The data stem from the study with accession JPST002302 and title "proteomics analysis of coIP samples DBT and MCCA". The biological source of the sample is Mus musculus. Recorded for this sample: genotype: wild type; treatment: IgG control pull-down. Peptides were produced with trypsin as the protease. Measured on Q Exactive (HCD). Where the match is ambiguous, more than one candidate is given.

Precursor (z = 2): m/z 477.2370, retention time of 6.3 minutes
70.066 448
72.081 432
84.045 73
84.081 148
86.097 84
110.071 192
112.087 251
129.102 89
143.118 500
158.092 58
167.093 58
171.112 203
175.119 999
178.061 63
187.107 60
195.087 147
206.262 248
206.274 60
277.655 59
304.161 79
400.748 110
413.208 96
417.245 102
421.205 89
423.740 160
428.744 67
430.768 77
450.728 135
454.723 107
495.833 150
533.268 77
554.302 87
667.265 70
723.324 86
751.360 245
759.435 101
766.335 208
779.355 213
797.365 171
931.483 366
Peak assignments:
m/z 175.119: y1
m/z 304.161: y2
m/z 533.268: y4
m/z 171.112: b2
m/z 421.205: b4
m/z 779.355: b7
m/z 158.092: y1-NH3
m/z 667.265: y5-NH3
m/z 766.335: y6-NH3
m/z 143.118: a2
m/z 751.360: a7
m/z 72.081: imm(V)
m/z 84.045: imm(E-H2O)
m/z 112.087: imm(R-NH3)
Proposed peptide: AVVEQTER + a sodium ion in place of a proton (+21.982 Da) (site open) (90%)